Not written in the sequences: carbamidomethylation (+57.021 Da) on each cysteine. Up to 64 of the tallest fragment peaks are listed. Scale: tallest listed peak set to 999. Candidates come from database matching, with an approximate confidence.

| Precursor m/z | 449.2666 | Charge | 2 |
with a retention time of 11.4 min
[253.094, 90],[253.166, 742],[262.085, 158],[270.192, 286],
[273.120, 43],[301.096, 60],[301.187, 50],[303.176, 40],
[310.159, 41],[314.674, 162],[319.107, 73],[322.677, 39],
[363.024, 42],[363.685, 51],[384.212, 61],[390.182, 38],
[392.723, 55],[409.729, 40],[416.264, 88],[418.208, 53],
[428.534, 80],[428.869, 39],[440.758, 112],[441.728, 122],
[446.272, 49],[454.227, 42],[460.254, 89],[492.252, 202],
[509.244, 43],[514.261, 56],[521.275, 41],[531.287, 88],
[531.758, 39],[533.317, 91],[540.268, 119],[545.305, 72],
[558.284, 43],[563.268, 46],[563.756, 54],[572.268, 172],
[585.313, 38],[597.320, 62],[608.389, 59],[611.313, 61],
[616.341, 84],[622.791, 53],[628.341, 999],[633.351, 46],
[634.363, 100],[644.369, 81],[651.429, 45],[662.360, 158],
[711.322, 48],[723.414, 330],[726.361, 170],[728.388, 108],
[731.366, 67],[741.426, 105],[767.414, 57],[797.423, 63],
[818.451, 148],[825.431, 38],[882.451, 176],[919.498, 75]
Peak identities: 418.208 (y3), 531.287 (y4), 628.341 (y5), 314.674 (y5++), 392.723 (y6++), 270.192 (b2), 608.389 (b5), 723.414 (b6), 273.120 (y2-NH3), 514.261 (y4-NH3), 611.313 (y5-NH3), 767.414 (y6-NH3), 384.212 (y6-NH3++), 253.166 (b2-NH3), 440.758 (parent-NH3++), 454.227 (int PLQD)
Best match: IRPLQDR (confidence 99%)
PTMs: none
Molecular formula: C38H68N14O11
Error: -0.6 ppm
Explained intensity: 46%
Backbone bonds with an ion: 6 of 6
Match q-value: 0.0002
Probable second peptide in the scan: TTCTGVEM(ox)FRK (3+), giving 597.320 (y4), 726.361 (y5), 825.431 (y6), 882.451 (y7)

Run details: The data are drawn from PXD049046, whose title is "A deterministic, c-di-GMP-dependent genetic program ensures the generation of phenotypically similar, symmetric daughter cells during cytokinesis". Taxon: Myxococcus xanthus. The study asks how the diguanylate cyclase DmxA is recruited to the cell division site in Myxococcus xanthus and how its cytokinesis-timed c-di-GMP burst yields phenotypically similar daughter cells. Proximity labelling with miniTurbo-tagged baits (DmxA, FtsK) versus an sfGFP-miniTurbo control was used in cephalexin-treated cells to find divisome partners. Conditions of this sample: material: cells; treatment: biotin 100 µM and cephalexin 35 µg/ml; time: 4 h; medium: 1% CTT liquid medium; extract: streptavidin enrichment of biotinylated proteins, on-bead tryptic digest. The proteins were cleaved with trypsin. Instrument: Orbitrap Exploris 480; fragmentation: HCD.